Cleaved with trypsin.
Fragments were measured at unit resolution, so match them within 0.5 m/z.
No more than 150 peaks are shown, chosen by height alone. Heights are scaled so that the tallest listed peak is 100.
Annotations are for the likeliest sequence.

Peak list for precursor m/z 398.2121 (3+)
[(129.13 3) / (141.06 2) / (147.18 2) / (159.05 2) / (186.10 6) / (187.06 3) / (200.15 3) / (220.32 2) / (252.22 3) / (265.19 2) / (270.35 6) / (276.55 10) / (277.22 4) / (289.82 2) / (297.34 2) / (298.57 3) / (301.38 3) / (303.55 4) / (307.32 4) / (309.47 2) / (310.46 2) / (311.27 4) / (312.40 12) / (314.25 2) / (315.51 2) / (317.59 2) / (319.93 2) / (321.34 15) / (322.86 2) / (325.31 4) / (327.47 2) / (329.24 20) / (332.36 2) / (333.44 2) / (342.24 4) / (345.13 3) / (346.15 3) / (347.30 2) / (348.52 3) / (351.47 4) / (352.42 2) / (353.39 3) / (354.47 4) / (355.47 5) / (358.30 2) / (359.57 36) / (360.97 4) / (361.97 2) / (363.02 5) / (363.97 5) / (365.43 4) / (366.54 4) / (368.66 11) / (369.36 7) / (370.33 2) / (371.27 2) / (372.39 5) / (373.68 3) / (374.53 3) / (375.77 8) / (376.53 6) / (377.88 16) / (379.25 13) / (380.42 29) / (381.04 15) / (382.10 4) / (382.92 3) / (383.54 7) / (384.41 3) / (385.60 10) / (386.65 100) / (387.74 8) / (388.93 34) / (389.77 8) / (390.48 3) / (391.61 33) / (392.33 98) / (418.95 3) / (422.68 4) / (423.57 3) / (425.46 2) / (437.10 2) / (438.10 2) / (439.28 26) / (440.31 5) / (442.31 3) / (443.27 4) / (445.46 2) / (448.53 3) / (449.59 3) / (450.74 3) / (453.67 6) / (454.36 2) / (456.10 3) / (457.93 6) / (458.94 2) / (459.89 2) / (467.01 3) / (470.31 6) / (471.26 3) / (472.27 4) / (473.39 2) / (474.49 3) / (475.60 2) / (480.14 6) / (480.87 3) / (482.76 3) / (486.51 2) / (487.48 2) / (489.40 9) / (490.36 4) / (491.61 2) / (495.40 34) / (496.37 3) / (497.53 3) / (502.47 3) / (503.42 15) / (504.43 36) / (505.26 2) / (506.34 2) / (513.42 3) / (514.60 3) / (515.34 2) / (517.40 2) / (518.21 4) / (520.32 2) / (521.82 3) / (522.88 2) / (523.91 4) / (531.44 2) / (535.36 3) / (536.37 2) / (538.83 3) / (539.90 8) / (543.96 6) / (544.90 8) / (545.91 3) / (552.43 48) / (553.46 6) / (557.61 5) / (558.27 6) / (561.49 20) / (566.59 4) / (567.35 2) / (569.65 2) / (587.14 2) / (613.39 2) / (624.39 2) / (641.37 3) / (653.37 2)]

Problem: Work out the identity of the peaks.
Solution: 312.40: b6-H2O++, 321.34: b6++, 377.88: b7++, 392.33: precursor-H2O+++, 439.28: y3+, 443.27: b4+, 504.43: y8++, 552.43: y4+, 553.46: y4+ 13C, 561.49: y9++, 641.37: b6+

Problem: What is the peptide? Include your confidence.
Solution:
#1 ANKEPTLYEK [0.99]